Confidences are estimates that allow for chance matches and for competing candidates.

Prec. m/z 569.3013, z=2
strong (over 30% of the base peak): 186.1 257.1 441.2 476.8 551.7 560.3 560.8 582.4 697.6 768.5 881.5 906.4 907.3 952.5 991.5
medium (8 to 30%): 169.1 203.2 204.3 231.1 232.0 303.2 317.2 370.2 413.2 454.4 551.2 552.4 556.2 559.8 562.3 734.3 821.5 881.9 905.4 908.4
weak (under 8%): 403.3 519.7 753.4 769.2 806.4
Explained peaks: 317.2 y3; 454.4 y4; 582.4 y5; 697.6 y6; 768.5 y7; 881.5 y8; 952.5 y9; 476.8 y9++; 186.1 b2; 257.1 b3; 370.2 b4; 441.2 b5; 556.2 b6; 821.5 b8; 991.5 b10; 169.1 b2-NH3; 413.2 a5; 560.3 prec-H2O++
Peptide candidates:
  GQALADQHGIK (prob. 0.99)
Precursor error: -5.1 ppm
Explained intensity: 58%
Protein: Uncharacterized protein (AB1Y20_006054, A0AB34J326)

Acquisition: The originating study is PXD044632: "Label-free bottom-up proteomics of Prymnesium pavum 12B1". The origin of the sample is Prymnesium parvum. Experimental condition: strain: 12B1; material: lyophilized cell pellet; extract: tryptic peptides (urea/SDS lysate). Protease for the digest: trypsin. Measured on Orbitrap Fusion (CID). MS2 resolution: low (0.5 m/z tolerance).